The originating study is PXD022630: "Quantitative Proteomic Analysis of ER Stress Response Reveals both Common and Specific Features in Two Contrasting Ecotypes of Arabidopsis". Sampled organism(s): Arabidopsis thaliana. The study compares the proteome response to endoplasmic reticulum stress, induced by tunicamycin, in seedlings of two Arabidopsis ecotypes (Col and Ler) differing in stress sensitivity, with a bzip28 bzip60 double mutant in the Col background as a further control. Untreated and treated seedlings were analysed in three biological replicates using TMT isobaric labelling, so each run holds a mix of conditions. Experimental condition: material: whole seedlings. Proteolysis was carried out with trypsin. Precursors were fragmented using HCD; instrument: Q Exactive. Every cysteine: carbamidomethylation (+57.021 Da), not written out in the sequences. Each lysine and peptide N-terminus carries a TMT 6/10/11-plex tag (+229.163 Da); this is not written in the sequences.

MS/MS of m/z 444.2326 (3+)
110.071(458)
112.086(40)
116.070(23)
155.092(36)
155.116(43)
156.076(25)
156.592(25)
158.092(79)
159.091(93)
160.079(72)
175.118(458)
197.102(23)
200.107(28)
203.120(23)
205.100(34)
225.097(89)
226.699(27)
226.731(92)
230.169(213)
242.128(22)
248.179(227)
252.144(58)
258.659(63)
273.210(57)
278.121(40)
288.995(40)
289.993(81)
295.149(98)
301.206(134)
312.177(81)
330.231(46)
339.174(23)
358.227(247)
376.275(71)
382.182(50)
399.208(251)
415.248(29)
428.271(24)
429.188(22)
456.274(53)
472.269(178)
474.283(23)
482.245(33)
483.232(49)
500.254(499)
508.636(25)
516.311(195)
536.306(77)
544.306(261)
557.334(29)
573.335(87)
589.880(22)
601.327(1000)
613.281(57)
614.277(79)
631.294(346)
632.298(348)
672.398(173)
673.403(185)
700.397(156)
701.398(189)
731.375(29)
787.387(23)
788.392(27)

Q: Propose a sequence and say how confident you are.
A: AGWGVMTSHR, 0.99

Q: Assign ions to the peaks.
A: y1 (175.118), y2 (312.177), y2++ (156.592), y3 (399.208), y3++ (200.107), y4 (500.254), y5 (631.294), y7 (787.387), b1 (301.206), b2 (358.227), b3 (544.306), b4 (601.327), b5 (700.397), y1-NH3 (158.092), y2-NH3 (295.149), y3-NH3 (382.182), y4-H2O (482.245), y4-NH3 (483.232), y5-H2O (613.281), a1 (273.210), a2 (330.231), a3 (516.311), a4 (573.335), a5 (672.398), internal-SH-CO (197.102), internal-SH (225.097), immonium H (110.071), immonium R-NH3 (112.086), immonium W (159.091), cleaved tag (230.169)

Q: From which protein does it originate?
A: Bifunctional enolase 2/transcriptional activator (ENO2, P25696), residues 372 to 381 (other genes whose proteins hold it: 2).

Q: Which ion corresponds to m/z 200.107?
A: Ion y3++ is the peak at m/z 200.107: the last 3 residues (SHR), charge 2+.

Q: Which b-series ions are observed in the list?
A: b1, b2, b3, b4 and b5.

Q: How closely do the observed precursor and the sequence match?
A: Expected m/z 444.2344; deviation -4.1 ppm.